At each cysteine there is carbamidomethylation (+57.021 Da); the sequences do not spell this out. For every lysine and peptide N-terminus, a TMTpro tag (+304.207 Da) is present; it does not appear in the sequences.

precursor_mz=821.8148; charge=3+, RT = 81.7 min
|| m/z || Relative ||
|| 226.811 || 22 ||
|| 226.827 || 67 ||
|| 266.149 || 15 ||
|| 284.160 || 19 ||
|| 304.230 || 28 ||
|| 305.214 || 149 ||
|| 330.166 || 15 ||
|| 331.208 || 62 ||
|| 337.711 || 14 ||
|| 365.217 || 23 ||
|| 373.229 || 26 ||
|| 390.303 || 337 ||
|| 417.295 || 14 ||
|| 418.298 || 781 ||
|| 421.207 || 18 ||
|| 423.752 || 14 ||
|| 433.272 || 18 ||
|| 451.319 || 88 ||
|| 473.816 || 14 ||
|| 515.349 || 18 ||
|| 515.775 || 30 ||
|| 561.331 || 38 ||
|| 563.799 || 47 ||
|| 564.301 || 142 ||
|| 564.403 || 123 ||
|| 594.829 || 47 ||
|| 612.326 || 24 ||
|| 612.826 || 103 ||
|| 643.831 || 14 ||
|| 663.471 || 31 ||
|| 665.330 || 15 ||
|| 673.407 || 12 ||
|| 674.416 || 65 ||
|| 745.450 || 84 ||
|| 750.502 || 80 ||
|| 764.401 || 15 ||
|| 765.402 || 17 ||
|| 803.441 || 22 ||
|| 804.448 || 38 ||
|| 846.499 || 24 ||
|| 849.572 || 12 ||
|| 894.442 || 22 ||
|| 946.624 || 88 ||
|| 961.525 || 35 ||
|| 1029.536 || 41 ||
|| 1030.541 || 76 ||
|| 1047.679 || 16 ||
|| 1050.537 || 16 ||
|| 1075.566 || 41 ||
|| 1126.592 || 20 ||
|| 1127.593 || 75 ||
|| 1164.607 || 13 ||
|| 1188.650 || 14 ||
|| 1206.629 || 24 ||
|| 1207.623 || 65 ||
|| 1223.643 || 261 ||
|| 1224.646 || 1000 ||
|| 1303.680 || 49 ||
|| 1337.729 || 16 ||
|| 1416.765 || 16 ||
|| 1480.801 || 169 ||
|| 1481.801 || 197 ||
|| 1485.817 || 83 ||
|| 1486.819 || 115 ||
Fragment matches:
451.319	y1 +K
564.403	y2 +I
663.471	y3 +V
750.502	y4 +S
849.572	y5 +V
946.624	y6 +P
473.816	y6^2+
1047.679	y7 +T
433.272	b1 +Q
561.331	b2 +Q
674.416	b3 +L
745.450	b4 +A
846.499	b5 +T
961.525	b6 +D
1075.566	b7 +N
1188.650	b8 +I
1303.680	b9 +D
1416.765	b10 +I
305.214	tag ion
Leading candidate: QQLATDNIDITPVSVIK 0.99
Mass error: -0.6 ppm; Intensity explained: 19%; Bond coverage: 16 of 16; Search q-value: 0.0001; Measured neutral mass: 2462.423 Da

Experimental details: Protease used: trypsin. Data acquired on Orbitrap Fusion Lumos.